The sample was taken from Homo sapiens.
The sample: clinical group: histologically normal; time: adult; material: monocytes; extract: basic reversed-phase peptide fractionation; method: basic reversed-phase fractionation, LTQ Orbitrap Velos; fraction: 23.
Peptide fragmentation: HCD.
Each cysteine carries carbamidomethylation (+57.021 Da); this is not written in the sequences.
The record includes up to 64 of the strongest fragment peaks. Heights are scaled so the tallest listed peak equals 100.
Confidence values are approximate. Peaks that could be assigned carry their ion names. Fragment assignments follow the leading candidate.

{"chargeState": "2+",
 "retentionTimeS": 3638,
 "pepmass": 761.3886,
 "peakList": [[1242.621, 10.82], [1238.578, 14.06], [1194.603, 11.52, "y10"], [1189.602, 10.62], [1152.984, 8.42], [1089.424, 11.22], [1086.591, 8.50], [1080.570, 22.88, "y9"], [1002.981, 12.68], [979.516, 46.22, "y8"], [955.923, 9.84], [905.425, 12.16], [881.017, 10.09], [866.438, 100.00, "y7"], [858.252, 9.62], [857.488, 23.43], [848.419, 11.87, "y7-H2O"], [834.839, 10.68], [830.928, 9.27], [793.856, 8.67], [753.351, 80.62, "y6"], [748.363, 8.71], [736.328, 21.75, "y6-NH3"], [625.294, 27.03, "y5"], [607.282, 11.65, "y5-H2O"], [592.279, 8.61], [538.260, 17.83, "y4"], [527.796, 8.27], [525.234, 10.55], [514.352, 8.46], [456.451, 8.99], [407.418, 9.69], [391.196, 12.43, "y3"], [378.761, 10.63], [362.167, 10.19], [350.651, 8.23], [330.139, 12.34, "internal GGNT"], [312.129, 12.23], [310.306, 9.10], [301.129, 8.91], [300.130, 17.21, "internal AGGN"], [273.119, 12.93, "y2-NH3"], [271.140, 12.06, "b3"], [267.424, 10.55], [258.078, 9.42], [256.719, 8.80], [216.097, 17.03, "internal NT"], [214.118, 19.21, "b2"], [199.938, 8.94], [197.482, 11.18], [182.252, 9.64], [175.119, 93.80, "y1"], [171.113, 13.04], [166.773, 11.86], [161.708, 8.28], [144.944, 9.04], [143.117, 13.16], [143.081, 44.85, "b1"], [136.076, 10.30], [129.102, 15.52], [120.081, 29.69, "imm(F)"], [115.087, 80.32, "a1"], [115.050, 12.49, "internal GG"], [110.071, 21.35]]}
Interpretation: (carb)-VAGGNTLIQSFTDR
Conf.: very strong, 99%
Molecular formula: C64H104N20O23
Source protein: Actin-like protein 6A (ACTL6A, O96019)